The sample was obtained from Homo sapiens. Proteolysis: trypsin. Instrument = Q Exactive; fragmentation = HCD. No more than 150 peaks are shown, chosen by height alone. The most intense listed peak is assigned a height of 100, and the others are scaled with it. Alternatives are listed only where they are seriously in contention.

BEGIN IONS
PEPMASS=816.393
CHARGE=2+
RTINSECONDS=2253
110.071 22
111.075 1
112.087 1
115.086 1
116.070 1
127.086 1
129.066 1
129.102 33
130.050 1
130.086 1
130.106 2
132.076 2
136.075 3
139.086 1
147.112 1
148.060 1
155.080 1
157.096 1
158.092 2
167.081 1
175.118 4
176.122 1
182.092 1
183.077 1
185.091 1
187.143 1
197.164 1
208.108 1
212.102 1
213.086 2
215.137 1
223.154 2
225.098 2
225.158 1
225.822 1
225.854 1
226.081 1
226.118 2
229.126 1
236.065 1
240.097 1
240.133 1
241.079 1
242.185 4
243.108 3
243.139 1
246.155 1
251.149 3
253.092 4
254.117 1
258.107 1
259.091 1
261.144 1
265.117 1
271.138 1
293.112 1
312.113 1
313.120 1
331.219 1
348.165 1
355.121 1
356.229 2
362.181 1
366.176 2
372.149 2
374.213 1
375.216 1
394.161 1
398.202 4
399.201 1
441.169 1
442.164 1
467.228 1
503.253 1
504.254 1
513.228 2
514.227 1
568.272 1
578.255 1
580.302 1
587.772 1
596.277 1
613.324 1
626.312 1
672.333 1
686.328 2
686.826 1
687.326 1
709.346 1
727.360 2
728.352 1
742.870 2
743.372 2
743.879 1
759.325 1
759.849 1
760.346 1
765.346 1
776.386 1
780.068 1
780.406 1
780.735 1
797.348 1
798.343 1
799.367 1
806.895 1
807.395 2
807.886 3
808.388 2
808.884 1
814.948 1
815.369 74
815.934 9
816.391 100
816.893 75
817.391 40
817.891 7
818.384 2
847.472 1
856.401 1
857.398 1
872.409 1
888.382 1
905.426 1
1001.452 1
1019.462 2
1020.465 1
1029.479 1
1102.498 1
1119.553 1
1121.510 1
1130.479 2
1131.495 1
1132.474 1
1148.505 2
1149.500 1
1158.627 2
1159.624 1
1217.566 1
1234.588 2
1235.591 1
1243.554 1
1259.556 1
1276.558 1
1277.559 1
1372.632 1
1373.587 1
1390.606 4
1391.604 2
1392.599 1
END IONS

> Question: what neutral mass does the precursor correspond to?
Neutral mass: 1630.771 Da; formula: (m/z − 1.00728) × 2.

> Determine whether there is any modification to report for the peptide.
None.

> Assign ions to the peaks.
110.071 → immonium H
111.075 → immonium H 13C
130.050 → y1-H2O
136.075 → immonium Y
148.060 → y1
225.158 → b2-NH3
242.185 → b2
261.144 → y2
356.229 → b3
366.176 → internal LDH
372.149 → internal NQE
394.161 → internal YET
398.202 → y3
399.201 → y3 13C
513.228 → y4
514.227 → y4 13C
613.324 → b5
626.312 → y5
686.328 → b11++
686.826 → b11++ 13C
687.326 → b11++ 13C2
709.346 → y6-H2O
727.360 → y6
742.870 → b12++
743.372 → b12++ 13C
743.879 → b12++ 13C2
759.849 → y12++
760.346 → y12++ 13C
776.386 → b6
807.395 → p-H2O++
807.886 → p-NH3++
808.388 → p-NH3++ 13C
808.884 → p-NH3++ 13C2
816.391 → p++
816.893 → p++ 13C
817.391 → p++ 13C2
817.891 → p++ 13C3
856.401 → y7
857.398 → y7 13C
905.426 → b7
1001.452 → y8-H2O
1019.462 → y8
1020.465 → y8 13C
1148.505 → y9
1149.500 → y9 13C
1217.566 → b10-NH3
1234.588 → b10
1235.591 → b10 13C
1276.558 → y10
1277.559 → y10 13C
1373.587 → y11-NH3
1390.606 → y11
1391.604 → y11 13C
1392.599 → y11 13C2

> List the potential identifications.
LKNQEYETLDHLE [99%]